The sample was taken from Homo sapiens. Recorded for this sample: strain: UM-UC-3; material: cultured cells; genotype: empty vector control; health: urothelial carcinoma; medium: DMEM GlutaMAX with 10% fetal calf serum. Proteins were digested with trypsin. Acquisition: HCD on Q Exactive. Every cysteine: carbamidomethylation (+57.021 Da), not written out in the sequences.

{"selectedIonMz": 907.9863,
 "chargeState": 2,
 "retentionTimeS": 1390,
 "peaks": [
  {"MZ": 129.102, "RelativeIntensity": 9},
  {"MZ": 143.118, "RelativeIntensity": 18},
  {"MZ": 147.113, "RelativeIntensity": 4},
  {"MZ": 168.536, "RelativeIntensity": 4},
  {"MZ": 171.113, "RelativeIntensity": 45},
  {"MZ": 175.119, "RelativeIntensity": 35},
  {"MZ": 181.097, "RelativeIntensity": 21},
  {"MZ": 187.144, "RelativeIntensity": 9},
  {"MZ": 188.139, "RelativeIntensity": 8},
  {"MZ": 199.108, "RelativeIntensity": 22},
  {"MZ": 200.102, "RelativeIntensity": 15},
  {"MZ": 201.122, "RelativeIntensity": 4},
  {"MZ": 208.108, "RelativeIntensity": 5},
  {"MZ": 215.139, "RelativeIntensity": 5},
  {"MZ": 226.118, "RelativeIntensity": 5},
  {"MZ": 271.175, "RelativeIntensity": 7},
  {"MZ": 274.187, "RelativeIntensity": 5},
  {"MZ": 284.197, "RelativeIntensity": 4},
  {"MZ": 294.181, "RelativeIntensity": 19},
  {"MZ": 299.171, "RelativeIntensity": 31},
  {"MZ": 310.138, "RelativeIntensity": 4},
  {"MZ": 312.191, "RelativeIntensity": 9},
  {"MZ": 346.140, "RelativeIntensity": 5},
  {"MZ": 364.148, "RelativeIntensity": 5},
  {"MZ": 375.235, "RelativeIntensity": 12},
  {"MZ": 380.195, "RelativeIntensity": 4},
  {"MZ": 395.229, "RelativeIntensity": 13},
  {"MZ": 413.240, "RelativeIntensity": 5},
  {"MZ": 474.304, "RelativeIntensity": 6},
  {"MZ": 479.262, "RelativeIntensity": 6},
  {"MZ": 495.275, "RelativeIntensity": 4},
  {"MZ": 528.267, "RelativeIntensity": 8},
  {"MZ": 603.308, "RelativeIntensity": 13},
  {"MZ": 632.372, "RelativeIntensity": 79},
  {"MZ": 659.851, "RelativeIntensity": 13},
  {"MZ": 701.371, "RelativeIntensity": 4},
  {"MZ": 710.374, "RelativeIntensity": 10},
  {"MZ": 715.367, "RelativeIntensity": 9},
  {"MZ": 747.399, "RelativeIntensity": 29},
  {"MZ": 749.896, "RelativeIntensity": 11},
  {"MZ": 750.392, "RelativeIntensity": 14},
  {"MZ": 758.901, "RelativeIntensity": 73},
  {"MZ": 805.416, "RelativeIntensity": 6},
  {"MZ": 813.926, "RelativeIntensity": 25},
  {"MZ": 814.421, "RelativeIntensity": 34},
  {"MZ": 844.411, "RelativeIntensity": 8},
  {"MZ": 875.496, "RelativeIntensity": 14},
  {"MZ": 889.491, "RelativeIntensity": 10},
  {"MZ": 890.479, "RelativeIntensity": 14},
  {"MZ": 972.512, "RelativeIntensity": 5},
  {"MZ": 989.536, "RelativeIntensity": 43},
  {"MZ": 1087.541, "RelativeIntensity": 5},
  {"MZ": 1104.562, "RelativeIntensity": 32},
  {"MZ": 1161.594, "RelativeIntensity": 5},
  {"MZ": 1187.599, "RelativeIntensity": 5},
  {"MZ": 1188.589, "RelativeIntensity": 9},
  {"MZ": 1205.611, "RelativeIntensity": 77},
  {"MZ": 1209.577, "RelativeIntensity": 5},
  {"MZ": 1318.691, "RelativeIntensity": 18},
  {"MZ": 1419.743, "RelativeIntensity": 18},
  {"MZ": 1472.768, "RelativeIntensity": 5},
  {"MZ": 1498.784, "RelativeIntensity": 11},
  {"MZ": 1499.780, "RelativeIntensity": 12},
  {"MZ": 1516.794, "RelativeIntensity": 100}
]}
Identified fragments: 175.12 y1 +R, 274.19 y2 +V, 375.24 y3 +T, 474.30 y4 +V, 632.37 y6 +GT, 747.40 y7 +D, 875.50 y8 +K, 989.54 y9 +N, 495.28 y9++, 1104.56 y10 +D, 1205.61 y11 +T, 603.31 y11++, 1318.69 y12 +I, 659.85 y12++, 1419.74 y13 +T, 710.37 y13++, 1516.79 y14 +P, 758.90 y14++, 171.11 b2 +VA, 299.17 b3 +Q, 972.51 y9-NH3, 1087.54 y10-NH3, 1187.60 y11-H2O, 1188.59 y11-NH3, 701.37 y13-H2O++, 1498.78 y14-H2O, 1499.78 y14-NH3, 749.90 y14-H2O++, 750.39 y14-NH3++, 813.93 y15-H2O++, 814.42 y15-NH3++, 479.26 b5-H2O, 143.12 a2, 271.18 a3, 181.10 internal PT-H2O, 187.14 internal TI-CO, 199.11 internal PT, 200.10 internal AQ, 201.12 internal TV, 215.14 internal TI, 226.12 internal QP, 294.18 internal PTI-H2O, 312.19 internal PTI, 413.24 internal PTIT, 528.27 internal PTITD
Peptide candidates:
1) VAQPTITDNKDGTVTVR | 99%
Mass error: +2.6 ppm | Share of listed intensity explained: 88% | Bonds covered: 14 of 16 | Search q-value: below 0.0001 | Protein: Filamin-A (FLNA, P21333) | Residues: 1815-1831 | Protein's organism: Homo sapiens | Observed mass: 1813.958 Da | Order not shown by the fragments: V1-A2, G12-T13